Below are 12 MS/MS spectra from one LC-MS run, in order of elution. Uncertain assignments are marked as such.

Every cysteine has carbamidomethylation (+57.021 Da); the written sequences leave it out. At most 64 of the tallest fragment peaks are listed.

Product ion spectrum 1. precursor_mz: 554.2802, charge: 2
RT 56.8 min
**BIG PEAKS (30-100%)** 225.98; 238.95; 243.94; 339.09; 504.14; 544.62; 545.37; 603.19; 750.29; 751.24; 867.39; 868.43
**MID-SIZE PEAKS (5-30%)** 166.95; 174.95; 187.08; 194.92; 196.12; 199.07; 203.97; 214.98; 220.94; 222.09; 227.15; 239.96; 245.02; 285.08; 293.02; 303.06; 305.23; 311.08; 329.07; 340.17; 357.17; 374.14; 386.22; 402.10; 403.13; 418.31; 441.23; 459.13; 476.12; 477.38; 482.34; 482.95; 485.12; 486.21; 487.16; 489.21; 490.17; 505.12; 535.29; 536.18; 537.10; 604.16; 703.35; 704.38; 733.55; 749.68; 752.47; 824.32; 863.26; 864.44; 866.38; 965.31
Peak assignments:
174.95	y1 +R
303.06	y2 +Q
374.14	y3 +A
489.21	y4 +D
751.24	y6 +FN[Deamidated]
864.44	y7 +L
965.31	y8 +T
243.94	b3 +AAT
357.17	b4 +L
504.14	b5 +F
285.08	y2-H2O
225.98	b3-H2O
339.09	b4-H2O
486.21	b5-H2O
329.07	a4
487.16	b5-H2O M+1
490.17	y4 M+1
505.12	b5 M+1
Leading candidate: AATLFN[Deamidated]DAQR [0.95]

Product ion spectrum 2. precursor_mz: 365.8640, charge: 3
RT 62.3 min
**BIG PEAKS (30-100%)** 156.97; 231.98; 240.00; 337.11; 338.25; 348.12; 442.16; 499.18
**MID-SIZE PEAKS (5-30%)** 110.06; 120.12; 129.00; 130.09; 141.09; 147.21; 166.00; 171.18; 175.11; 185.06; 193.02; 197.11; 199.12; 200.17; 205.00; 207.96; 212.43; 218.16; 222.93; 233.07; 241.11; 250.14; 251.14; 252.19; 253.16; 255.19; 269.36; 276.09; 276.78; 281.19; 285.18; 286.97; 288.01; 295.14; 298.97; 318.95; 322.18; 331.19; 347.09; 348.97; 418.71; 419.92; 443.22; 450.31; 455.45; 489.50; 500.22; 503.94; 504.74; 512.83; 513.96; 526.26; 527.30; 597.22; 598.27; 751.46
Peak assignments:
175.11	y1 +R
231.98	y2 +G
442.16	y4 +N[Ammonia-loss]I
499.18	y5 +G
250.14	y5^2
512.83	y10^2
185.06	b2 +AL
322.18	b3 +H
526.26	b5 +FG
597.22	b6 +A
156.97	a2 or y1-H2O
110.06	imm H
120.12	imm F
443.22	y4 M+1
500.22	y5 M+1
527.30	b5 M+1
598.27	b6 M+1
Leading candidate: ALHFGAGN[Ammonia-loss]IGR [0.75]; anything else [0.25]

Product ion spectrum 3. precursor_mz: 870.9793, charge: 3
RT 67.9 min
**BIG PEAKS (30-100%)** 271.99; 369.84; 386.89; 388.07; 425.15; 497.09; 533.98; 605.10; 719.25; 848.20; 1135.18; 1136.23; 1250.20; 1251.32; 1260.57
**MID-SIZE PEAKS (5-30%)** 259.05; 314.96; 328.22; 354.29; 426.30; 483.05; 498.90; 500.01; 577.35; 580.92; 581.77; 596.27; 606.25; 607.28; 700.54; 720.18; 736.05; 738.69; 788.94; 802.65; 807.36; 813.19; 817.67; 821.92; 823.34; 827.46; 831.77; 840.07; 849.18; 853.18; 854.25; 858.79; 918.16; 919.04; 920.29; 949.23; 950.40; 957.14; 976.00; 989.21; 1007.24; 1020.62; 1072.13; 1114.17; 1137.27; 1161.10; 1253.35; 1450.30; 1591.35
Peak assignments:
918.16	y7
1161.10	y10 +AGD
1591.35	y14
271.99	b2 +RD
386.89	b3 +D
533.98	b4 +F
605.10	b5 +A
719.25	b6 +N
848.20	b7 +E
425.15	b7^2
949.23	b8 +T
1135.18	b10 +AD
1250.20	b11 +D
1450.30	b13 +AE
1072.13	y9-H2O
369.84	b3-NH3
388.07	b3 M+1
606.25	b5 M+1
720.18	b6 M+1
849.18	b7 M+1
1136.23	b10 M+1
1251.32	b11 M+1
Leading candidate: RDDFANETADDAEAGDSEEEEEE with a potassium ion in place of a proton (+37.956 Da); the site is not settled [0.90]

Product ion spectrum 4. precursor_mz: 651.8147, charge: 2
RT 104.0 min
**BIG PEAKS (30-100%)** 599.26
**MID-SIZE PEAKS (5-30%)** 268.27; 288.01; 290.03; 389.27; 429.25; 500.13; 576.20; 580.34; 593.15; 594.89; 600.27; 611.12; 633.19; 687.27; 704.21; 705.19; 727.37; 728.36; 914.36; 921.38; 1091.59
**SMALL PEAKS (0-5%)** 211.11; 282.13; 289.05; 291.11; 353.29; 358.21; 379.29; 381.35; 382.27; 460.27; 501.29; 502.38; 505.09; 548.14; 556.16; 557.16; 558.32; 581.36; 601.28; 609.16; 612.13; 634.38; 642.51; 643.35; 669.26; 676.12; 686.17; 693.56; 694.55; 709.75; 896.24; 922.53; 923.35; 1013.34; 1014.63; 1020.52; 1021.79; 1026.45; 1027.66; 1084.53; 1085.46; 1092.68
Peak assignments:
290.03	y2 +DR
389.27	y3 +V
599.26	y5 +PI
727.37	y6 +Q
1084.53	y9 +N[Ammonia-loss]EM
576.20	b5
704.21	b6 +Q
914.36	b8 +PI
1013.34	b9 +V
686.17	b6-H2O
687.27	b6-NH3
288.01	a3
548.14	a5
600.27	y5 M+1
705.19	b6 M+1
728.36	y6 M+1
Leading candidate: AFN[Ammonia-loss]EMQPIVDR [0.70]; anything else [0.30]

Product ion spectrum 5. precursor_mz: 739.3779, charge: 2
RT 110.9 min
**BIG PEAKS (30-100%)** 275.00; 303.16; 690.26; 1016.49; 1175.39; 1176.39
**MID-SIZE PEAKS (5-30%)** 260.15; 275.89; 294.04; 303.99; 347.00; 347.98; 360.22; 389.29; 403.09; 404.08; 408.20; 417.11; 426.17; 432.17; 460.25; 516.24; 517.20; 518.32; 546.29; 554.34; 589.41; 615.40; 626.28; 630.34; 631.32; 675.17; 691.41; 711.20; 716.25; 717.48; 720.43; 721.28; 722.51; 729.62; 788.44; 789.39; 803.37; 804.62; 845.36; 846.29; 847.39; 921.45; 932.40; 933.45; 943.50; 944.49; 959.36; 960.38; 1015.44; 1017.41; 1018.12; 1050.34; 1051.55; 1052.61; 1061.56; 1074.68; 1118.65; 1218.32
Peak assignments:
260.15	y2 +IK
389.29	y3 +E
460.25	y4 +A
589.41	y5 +E
690.26	y6 +T
803.37	y7 +L
932.40	y8 +E
1061.56	y9 +E
1118.65	y10 +G
1175.39	y11 +G
303.16	b2 +[Delta:H(2)C(2)]-YL
360.22	b3 +G
417.11	b4 +G
546.29	b5 +E
675.17	b6 +E
788.44	b7 +L
1218.32	b11
275.00	a2
691.41	y6 M+1
789.39	b7 M+1
933.45	y8 M+1
1176.39	y11 M+1
Leading candidate: [Delta:H(2)C(2)]-YLGGEELTEAEIK [0.90]

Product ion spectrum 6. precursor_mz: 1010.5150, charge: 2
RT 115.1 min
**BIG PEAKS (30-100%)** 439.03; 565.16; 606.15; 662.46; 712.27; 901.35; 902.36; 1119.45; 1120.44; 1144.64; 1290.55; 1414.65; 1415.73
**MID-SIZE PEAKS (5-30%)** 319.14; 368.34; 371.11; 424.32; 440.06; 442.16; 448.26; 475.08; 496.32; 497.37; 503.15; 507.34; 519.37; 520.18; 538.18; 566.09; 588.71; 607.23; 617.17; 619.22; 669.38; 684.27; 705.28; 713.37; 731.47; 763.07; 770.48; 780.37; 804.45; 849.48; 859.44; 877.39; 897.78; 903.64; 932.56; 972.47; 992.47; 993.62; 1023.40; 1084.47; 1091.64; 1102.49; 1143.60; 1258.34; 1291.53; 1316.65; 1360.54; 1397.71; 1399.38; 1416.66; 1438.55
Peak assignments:
319.14	y3 +TAK
448.26	y4 +E
519.37	y5 +A
606.15	y6 +S
705.28	y7 +V
804.45	y8 +V
901.35	y9 +P
1143.60	y11 +KN
1290.55	y12 +F
763.07	y14^2 +SF
439.03	b5
496.32	b6 +G
877.39	b9 +SFF
1119.45	b11 +KN
1414.65	b14 +PVV
565.16	b7-H2O
712.27	b8-H2O
1102.49	b11-NH3
607.23	y6 M+1
713.37	b8-H2O M+1
902.36	y9 M+1
1291.53	y12 M+1
1415.73	b14 M+1
Leading candidate: VNGN[Ammonia-loss]AGSFFKNPVVSAETAK [0.55]; VN[Ammonia-loss]GNAGSFFKNPVVSAETAK [0.15]; anything else [0.30]

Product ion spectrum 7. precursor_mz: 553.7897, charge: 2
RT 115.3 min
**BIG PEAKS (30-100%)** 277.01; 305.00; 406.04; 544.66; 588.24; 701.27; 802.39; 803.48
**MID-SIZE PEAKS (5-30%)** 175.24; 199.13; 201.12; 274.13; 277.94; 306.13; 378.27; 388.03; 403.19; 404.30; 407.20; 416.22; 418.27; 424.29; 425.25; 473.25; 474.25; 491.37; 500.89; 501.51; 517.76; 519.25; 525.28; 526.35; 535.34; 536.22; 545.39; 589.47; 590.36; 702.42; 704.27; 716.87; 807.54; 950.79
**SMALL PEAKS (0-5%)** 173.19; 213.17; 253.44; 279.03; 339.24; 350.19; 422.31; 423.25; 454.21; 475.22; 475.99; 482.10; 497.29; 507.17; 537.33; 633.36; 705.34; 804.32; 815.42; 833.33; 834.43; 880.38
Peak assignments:
274.13	y2 +VR
403.19	y3 +E
474.25	y4 +A
588.24	y5 +N
701.27	y6 +I
802.39	y7 +T
305.00	b2 +[Delta:H(2)C(2)]-MF
406.04	b3 +T
519.25	b4 +I
633.36	b5 +N
704.27	b6 +A
833.33	b7 +E
388.03	b3-H2O
815.42	b7-H2O
277.01	a2
544.66	precursor-H2O^2
404.30	y3 M+1
702.42	y6 M+1
803.48	y7 M+1
Leading candidate: [Delta:H(2)C(2)]-MFTINAEVR [0.85]; anything else [0.15]

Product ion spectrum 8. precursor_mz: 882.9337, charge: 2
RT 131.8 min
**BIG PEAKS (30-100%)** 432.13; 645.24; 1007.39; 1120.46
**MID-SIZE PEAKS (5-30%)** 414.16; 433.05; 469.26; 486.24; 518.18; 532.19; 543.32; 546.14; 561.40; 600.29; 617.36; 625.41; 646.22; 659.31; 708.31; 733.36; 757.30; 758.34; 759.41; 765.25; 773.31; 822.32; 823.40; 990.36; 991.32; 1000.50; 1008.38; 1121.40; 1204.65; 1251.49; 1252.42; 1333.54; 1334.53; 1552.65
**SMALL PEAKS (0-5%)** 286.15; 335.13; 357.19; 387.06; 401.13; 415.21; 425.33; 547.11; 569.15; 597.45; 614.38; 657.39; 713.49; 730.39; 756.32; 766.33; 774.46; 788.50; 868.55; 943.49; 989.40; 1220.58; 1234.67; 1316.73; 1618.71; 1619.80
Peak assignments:
335.13	y3 +GMK
432.13	y4 +P
708.31	y6 +FE
765.25	y7 +G
822.32	y8 +G
1007.39	y10 +QG
1120.46	y11 +I
1251.49	y12 +M
1552.65	y15 +N[Ammonia-loss]GF
645.24	b6
758.34	b7 +I
943.49	b9 +QG
1000.50	b10 +G
1204.65	b12 +GF
1333.54	b13 +E
1618.71	b16 +PGM
414.16	y4-H2O
989.40	y10-H2O
990.36	y10-NH3
486.24	a5
730.39	a7
433.05	y4 M+1
646.22	b6 M+1
759.41	b7 M+1
766.33	y7 M+1
823.40	y8 M+1
991.32	y10-NH3 M+1
1008.38	y10 M+1
1121.40	y11 M+1
1252.42	y12 M+1
1334.53	b13 M+1
1619.80	b16 M+1
Leading candidate: VIN[Ammonia-loss]GFMIQGGGFEPGMK [0.70]; anything else [0.30]

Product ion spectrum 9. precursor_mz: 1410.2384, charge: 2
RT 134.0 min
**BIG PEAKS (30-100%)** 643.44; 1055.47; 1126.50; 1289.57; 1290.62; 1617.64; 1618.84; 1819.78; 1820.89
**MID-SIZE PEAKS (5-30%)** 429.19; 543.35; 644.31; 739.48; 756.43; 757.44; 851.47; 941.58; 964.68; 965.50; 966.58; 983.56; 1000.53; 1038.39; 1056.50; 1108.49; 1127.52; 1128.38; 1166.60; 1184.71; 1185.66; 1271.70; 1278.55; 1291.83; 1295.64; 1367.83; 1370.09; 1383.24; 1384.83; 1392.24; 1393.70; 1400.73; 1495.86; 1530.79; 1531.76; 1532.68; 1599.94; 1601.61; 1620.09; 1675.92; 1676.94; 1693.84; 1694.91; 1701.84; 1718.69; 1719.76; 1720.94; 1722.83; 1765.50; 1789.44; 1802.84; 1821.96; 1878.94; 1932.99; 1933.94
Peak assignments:
643.44	y6
756.43	y7 +I
941.58	y9 +GQ
1055.47	y10 +N
1126.50	y11 +A
1617.64	y15
1718.69	y16 +T
1819.78	y17 +T
1932.99	y18 +I
1000.53	b9
1693.84	b15
1878.94	b17 +AN
739.48	y7-NH3
1038.39	y10-NH3
1108.49	y11-H2O
1599.94	y15-H2O
1701.84	y16-NH3
1802.84	y17-NH3
983.56	b9-NH3
1184.71	b11-H2O
1675.92	b15-H2O
429.19	b4 or y4
1271.70	b12-H2O or y12-H2O
1289.57	y12 or b12
1530.79	y14 or b14
757.44	y7 M+1
1056.50	y10 M+1
1127.52	y11 M+1
1676.94	b15-H2O M+1
1694.91	b15 M+1
1719.76	y16 M+1
1820.89	y17 M+1
1933.94	y18 M+1
Leading candidate: LTTLQDNTITTSLQYANGQITLN[Ammonia-loss]GQK [0.30]; LTTLQDNTITTSLQYANGQITLNGQ[Ammonia-loss]K [0.10]; anything else [0.60]

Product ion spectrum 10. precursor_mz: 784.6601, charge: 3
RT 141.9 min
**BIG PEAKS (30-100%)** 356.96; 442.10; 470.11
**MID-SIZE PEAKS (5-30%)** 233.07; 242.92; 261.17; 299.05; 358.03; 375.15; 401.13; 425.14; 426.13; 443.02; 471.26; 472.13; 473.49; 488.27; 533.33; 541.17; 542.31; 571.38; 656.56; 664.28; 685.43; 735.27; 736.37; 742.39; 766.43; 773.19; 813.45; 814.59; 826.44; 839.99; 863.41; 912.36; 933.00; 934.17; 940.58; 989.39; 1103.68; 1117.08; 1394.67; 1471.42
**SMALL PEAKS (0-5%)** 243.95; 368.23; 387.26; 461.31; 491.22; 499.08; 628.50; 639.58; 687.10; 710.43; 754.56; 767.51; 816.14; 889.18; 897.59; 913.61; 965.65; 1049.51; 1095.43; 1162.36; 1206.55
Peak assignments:
533.33	y4
664.28	y5 +M
735.27	y6 +A
368.23	y6^2
863.41	y7 +Q
1049.51	y8 +W
897.59	y14^2
933.00	y15^2 +A
989.39	y16^2 +I
261.17	b2 +EM
375.15	b3 +N
488.27	b4 +I
387.26	y3-NH3
242.92	b2-H2O
470.11	b4-H2O
541.17	b5-H2O
233.07	a2
356.96	b6^2 or b3-H2O
471.26	b4-H2O M+1
Leading candidate: EMNIADYDAELWQAMEQEK + a potassium ion in place of a proton (+37.956 Da) (site open) [0.90]

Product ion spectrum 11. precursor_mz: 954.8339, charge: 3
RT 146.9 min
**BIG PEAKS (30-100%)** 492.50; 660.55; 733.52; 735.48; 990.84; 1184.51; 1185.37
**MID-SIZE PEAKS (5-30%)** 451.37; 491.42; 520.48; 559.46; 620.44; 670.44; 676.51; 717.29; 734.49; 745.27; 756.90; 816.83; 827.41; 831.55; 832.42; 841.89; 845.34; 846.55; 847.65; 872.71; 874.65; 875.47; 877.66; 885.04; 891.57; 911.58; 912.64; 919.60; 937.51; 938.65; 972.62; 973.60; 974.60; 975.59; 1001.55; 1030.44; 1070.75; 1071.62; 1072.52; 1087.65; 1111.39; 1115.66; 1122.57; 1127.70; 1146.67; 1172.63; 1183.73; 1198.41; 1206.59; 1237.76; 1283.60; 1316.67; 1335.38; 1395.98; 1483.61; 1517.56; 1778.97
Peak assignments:
491.42	y4
620.44	y5 +E
733.52	y6 +L
831.55	y15^2
841.89	y22^3
717.29	b6
845.34	b7 +K
1087.65	b9 +LE
1183.73	b10-NH3
734.49	y6 M+1
Leading candidate: QPNFTEKLELPSLQDFGALLEEQSK isolated at M+1 [0.90]

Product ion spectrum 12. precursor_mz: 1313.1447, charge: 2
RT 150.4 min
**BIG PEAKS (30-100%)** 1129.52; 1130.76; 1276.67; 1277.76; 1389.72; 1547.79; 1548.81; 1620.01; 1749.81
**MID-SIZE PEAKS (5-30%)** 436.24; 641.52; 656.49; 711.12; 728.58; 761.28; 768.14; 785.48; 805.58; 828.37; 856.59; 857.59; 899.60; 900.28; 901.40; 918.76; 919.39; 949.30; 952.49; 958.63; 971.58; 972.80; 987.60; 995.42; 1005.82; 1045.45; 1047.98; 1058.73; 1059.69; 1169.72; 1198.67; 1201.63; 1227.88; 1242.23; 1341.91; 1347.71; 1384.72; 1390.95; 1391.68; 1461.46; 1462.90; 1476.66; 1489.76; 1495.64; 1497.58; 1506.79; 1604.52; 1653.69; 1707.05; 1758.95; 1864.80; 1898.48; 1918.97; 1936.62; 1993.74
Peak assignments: nothing assigned
Leading candidate: unassigned

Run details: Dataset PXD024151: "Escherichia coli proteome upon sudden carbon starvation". The origin of the sample is Escherichia coli. Sample conditions: material: cells. The proteins had been digested by trypsin. Fragmentation by CID; spectra measured on LTQ Orbitrap Elite. Low-resolution MS/MS; allow 0.5 m/z on fragment masses.